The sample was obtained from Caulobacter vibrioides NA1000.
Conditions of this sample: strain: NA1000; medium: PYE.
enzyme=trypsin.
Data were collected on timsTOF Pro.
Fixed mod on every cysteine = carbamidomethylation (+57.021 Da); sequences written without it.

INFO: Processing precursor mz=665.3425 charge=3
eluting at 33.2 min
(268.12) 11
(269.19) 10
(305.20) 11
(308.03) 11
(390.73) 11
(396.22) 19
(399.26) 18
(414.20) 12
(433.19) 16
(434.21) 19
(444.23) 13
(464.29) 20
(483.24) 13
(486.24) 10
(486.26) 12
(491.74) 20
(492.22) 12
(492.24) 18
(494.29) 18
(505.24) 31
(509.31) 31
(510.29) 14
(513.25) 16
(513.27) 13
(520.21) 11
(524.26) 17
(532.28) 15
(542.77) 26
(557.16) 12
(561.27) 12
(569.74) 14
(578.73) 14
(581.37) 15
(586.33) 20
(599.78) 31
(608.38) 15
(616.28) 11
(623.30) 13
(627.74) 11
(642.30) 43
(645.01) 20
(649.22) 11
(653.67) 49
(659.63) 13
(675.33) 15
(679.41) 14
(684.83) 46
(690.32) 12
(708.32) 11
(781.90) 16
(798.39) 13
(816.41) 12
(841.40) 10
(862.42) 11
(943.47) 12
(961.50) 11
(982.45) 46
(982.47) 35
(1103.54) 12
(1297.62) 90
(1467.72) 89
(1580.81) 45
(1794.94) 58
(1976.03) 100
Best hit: QALTIVAVDTPSGVHGDTGR, strong
Formula: C84H140N26O30
Theoretical neutral mass: 1993.0229 Da
Matched intensity: 46%
Cleavages seen: 10 of 19
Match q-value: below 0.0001
From protein: Bifunctional NAD(P)H-hydrate repair enzyme (nnrE, A0A0H3C9N6)
Observed mass: 1993.006 Da
Order taken from the database: Q1-A2, L3-T4, D9-T10, P11-S12, G13-V14, G16-R20
Peak labels:
(268.12) 11 = ?
(269.19) 10 = ?
(305.20) 11 = ?
(308.03) 11 = ?
(390.73) 11 = ?
(396.22) 19 = b_4-H2O
(399.26) 18 = int. ALTI
(414.20) 12 = ?
(433.19) 16 = ?
(434.21) 19 = y_9-H2O 2+
(444.23) 13 = ?
(464.29) 20 = ?
(483.24) 13 = ?
(486.24) 10 = ?
(486.26) 12 = ?
(491.74) 20 = y_10 2+
(492.22) 12 = ?
(492.24) 18 = ?
(494.29) 18 = ?
(505.24) 31 = y_5
(509.31) 31 = b_5-H2O
(510.29) 14 = b_5-NH3
(513.25) 16 = ?
(513.27) 13 = ?
(520.21) 11 = ?
(524.26) 17 = ?
(532.28) 15 = ?
(542.77) 26 = ?
(557.16) 12 = ?
(561.27) 12 = ?
(569.74) 14 = ?
(578.73) 14 = ?
(581.37) 15 = ?
(586.33) 20 = ?
(599.78) 31 = y_12 2+
(608.38) 15 = b_6-H2O
(616.28) 11 = ?
(623.30) 13 = ?
(627.74) 11 = ?
(642.30) 43 = y_6
(645.01) 20 = ?
(649.22) 11 = ?
(653.67) 49 = ?
(659.63) 13 = ?
(675.33) 15 = ?
(679.41) 14 = b_7-H2O
(684.83) 46 = y_14 2+
(690.32) 12 = ?
(708.32) 11 = ?
(781.90) 16 = y_16-H2O 2+
(798.39) 13 = y_8
(816.41) 12 = ?
(841.40) 10 = ?
(862.42) 11 = ?
(943.47) 12 = ?
(961.50) 11 = ?
(982.45) 46 = ?
(982.47) 35 = y_10
(1103.54) 12 = ?
(1297.62) 90 = y_13
(1467.72) 89 = y_15
(1580.81) 45 = y_16
(1794.94) 58 = y_18
(1976.03) 100 = ?